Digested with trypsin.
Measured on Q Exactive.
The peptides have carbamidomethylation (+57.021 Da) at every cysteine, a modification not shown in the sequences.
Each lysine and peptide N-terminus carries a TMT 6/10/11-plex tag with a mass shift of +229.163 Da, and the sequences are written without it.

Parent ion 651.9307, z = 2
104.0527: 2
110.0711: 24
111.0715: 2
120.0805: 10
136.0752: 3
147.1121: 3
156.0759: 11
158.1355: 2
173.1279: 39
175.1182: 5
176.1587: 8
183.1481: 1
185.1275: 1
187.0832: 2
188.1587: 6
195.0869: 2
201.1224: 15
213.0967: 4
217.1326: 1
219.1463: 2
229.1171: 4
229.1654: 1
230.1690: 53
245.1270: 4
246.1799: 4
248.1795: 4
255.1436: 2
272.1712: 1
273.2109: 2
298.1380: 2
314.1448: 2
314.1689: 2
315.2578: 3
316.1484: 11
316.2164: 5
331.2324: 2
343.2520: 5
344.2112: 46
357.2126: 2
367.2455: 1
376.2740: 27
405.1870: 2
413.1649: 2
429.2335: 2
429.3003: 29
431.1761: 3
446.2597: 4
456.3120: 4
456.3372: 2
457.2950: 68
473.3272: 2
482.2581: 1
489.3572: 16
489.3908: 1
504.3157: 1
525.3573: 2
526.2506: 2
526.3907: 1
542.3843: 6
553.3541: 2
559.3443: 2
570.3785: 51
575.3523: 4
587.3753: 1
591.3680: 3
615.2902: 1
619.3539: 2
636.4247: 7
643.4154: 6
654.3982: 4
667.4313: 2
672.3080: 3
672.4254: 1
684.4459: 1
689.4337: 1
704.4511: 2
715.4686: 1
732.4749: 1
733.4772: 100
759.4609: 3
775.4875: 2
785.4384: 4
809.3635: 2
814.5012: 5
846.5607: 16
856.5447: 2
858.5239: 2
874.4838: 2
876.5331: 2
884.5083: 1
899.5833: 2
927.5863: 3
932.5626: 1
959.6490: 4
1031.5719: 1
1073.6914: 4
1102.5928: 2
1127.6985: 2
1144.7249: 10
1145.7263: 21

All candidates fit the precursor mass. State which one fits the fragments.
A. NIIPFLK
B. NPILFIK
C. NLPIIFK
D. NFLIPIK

Choose A, NIIPFLK.

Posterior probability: 0.99
Fragment matches: y4 = 733.4772, b2 = 457.2950, cleaved tag = 230.1690, b3 = 570.3785, b1 = 344.2112, a2 = 429.3003, y1 = 376.2740, y2 = 489.3572, y5 = 846.5607, Imm-F = 120.0805, y3 = 636.4247, a3 = 542.3843, precursor-NH3++ = 643.4154, b5 = 814.5012, a1 = 316.2164, internal-PF = 245.1270, y6 = 959.6490, b6 = 927.5863, b3-NH3 = 553.3541, b4 = 667.4313, a6 = 899.5833, internal-PF-CO = 217.1326, y4-H2O = 715.4686, y4++ = 367.2455